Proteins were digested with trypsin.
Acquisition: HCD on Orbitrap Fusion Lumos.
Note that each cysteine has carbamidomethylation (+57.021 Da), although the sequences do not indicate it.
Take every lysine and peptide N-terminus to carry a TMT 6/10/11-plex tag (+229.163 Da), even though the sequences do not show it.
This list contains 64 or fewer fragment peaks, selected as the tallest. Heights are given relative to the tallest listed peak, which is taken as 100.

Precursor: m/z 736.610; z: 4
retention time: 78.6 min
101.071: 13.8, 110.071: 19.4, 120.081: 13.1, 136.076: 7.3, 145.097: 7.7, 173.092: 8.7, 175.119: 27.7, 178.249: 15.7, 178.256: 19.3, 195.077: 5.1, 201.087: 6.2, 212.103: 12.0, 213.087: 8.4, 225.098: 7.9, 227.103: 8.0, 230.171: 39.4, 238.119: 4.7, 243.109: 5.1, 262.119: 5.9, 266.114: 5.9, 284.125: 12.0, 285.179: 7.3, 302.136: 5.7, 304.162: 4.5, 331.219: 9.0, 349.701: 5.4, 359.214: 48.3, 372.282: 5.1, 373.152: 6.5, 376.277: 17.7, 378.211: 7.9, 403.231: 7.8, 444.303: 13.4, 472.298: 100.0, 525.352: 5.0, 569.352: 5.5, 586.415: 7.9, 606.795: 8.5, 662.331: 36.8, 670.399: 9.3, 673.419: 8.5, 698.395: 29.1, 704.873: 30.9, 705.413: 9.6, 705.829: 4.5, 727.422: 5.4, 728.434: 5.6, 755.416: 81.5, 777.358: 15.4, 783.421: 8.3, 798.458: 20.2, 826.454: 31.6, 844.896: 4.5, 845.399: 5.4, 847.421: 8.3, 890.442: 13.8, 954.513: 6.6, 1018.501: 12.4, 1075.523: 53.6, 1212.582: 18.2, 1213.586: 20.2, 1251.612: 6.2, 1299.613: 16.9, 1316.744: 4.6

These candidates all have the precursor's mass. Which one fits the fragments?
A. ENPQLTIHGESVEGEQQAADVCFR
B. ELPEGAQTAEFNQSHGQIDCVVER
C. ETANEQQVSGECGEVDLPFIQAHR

B, namely ELPEGAQTAEFNQSHGQIDCVVER. In terms of matched b and y ions, the counts are 2 for A, 19 for B and 2 for C.

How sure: 99%
Peak assignments:
101.071: imm Q
110.071: imm H
120.081: imm F
145.097: int TA-CO
173.092: int TA
175.119: y1
201.087: int AE
225.098: int SH
227.103: int PE
230.171: intact tag
243.109: int NQ
262.119: int FN
266.114: int PEG-H2O
284.125: int PEG
302.136: int TAE
304.162: y2
331.219: a1
359.214: b1
403.231: y3
444.303: a2
472.298: b2
569.352: b3
606.795: y10 2+
662.331: y5
670.399: a4
698.395: b4
705.829: y12-NH3 2+
727.422: a5
755.416: b5
777.358: y6
798.458: a6
826.454: b6
844.896: y14 2+
845.399: y14 2+ 13C
890.442: y7
954.513: b7
1018.501: y8
1075.523: y9
1212.582: y10
1213.586: y10 13C
1299.613: y11